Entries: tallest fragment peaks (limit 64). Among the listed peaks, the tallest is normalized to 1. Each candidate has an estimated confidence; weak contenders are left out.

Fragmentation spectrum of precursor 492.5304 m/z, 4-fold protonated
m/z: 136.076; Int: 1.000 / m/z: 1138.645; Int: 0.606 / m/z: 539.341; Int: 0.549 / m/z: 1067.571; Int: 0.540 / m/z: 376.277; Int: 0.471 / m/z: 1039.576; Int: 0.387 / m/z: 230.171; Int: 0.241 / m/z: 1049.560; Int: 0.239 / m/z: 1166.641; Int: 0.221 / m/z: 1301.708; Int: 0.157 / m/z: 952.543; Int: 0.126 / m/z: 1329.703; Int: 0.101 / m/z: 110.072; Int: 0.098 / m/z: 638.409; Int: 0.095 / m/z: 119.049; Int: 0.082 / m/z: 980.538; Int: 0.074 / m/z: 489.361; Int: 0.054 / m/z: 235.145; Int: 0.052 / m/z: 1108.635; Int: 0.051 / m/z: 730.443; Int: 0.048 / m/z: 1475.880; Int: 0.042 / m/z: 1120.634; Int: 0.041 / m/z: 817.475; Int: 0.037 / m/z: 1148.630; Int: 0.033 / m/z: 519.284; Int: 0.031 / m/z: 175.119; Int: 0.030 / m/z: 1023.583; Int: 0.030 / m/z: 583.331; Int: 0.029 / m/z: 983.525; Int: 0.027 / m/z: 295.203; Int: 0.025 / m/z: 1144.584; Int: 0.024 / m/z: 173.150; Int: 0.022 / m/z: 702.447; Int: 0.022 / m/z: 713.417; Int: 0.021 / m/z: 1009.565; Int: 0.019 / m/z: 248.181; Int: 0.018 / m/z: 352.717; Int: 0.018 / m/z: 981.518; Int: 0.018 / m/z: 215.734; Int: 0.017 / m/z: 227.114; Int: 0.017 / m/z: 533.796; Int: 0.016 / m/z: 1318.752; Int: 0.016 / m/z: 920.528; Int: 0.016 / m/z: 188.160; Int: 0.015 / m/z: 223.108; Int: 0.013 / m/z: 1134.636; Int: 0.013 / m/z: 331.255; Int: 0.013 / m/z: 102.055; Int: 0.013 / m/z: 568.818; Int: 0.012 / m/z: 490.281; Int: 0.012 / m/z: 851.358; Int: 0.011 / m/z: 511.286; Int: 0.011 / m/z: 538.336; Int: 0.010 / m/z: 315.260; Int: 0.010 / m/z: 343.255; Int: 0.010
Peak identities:
y(1): 376.277
y(2): 539.341
y(3): 638.409
b(4): 730.443
b(5): 817.475
b(6): 980.538
b(7): 1067.571
b(8): 1166.641
b(9): 1329.703
b(2)-NH3: 227.114
b(4)-NH3: 713.417
b(7)-H2O: 1049.560
b(8)-H2O: 1148.630
a(4): 702.447
a(6): 952.543
a(7): 1039.576
a(8): 1138.645
a(9): 1301.708
Imm-E: 102.055
Imm-Y: 136.076
intact tag: 230.171
Peptide call: SRK(tmt)ESYSVYVYK(tmt)
Certainty: almost certain
Other possibilities: none
PTMs: a TMT 6/10/11-plex tag on K3 and a TMT 6/10/11-plex tag on K12 | Elemental formula: C85[13C]8H145N19[15N]2O25 | Precursor error: -0.2 ppm | Cleavages seen: 8 of 11 | Observed mass: 1966.092 Da | Order not fixed by the main ion series: S1-E4

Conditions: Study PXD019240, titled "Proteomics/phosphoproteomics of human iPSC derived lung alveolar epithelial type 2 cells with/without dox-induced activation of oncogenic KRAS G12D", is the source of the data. The sample analysed here came from Homo sapiens. The sample: strain: iPSC line with NKX2-1 GFP and SFTPC tdTomato reporters; material: iPSC-derived alveolar epithelial type 2 cells; genotype: doxycycline-inducible KRAS G12D in AAVS1; extract: whole proteome; tmt mix: doxycycline vs vehicle. Proteins were proteolysed with trypsin. Spectrometer: Q Exactive HF-X. Fragment peaks have been charge-reduced to 1+ wherever their charge could be determined.